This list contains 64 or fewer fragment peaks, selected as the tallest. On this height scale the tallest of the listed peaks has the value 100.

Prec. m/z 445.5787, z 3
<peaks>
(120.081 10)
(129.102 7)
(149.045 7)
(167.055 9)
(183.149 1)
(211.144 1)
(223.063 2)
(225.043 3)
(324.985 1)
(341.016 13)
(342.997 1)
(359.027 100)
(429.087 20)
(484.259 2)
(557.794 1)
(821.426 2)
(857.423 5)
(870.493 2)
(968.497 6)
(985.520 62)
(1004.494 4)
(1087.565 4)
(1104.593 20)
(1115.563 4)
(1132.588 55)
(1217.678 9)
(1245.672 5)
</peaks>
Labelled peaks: [(870.493, "b8"), (985.520, "b9 +D"), (1132.588, "b10 +F"), (1245.672, "b11 +I"), (968.497, "b9-NH3"), (484.259, "b9-H2O^2+"), (1115.563, "b10-NH3"), (557.794, "b10-H2O^2+"), (1104.593, "a10"), (1217.678, "a11"), (183.149, "internal PL-CO"), (211.144, "internal PL"), (120.081, "Imm-F")]
Possible peptides:
1) KGGFNRPLDFIA (prob. 0.90)
Mods: none; Monoisotopic mass: 1333.7143 Da; Mass error: +0.0 ppm; Share of listed intensity explained: 50%; Protein match: U4/U6.U5 small nuclear ribonucleoprotein 27 kDa protein (SNRNP27, Q8WVK2); Position in protein: 144-155

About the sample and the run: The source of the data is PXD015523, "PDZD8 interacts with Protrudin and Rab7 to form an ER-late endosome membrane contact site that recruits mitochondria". Source species: Homo sapiens. Recorded for this sample: strain: HCT116; material: cells; treatment: DSP crosslinking; extract: immunoprecipitation, on-bead tryptic digest. Peptides were generated by digestion with trypsin. Data were collected on Q Exactive Plus. Processing: isotope clusters collapsed and converted to charge 1; other peaks left as measured.